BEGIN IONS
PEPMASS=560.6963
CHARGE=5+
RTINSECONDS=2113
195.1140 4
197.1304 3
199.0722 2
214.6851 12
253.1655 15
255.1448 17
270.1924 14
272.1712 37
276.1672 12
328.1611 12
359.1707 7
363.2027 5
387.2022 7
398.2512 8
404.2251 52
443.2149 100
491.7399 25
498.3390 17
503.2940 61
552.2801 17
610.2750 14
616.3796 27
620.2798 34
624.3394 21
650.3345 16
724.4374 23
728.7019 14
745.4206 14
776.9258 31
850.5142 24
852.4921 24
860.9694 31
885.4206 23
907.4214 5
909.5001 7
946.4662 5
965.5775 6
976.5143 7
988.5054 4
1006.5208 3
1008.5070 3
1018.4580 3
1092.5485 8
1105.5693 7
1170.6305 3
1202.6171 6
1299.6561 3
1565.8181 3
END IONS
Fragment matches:
276.17 → y2
404.23 → y3
503.29 → y4
616.38 → y5
745.42 → y6
776.93 → y14++
860.97 → y16++
909.50 → y17++
620.28 → b5
359.17 → b6++
885.42 → b8
443.21 → b8++
491.74 → b9++
328.16 → b9+++
1092.55 → b21++
728.70 → b21+++
387.20 → y3-NH3
195.11 → internal-PP
363.20 → internal-PPAP
Leading candidate: HAHHHPPAPPPAAGPRLPSEELVQTR (0.90)
Modified residues: none
Molecular formula: C124H191N41O34
Monoisotopic mass: 2798.4477 Da
Mass error: -0.9 ppm
Cleavages seen: 11 of 25
Protein match: Krueppel-like factor 5 (Klf5, Q9Z0Z7)
Protein positions: 53-78
Measured neutral mass: 2798.445 Da
Residues whose order the peaks leave open: H1-H5, P7-A8, P11-A12, A13-E20, T25-R26
Probably co-isolated: IRQPEILPR (2+, m/z 561.34): b2 270.19, y2 272.17, b3 398.25, y4 498.34, y6 724.44, b7 850.51, y7 852.49

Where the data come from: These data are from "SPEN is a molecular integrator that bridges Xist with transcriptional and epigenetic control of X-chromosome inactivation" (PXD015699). This sample is of Mus musculus origin. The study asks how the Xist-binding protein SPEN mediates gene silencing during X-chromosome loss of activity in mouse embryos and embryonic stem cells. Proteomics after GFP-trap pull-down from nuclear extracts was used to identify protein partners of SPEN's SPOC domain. Sample conditions: material: nuclear extract; extract: GFP-trap immunoprecipitate. Digestion enzyme: trypsin. Instrument used: Q Exactive HF-X. Fragmentation used: HCD.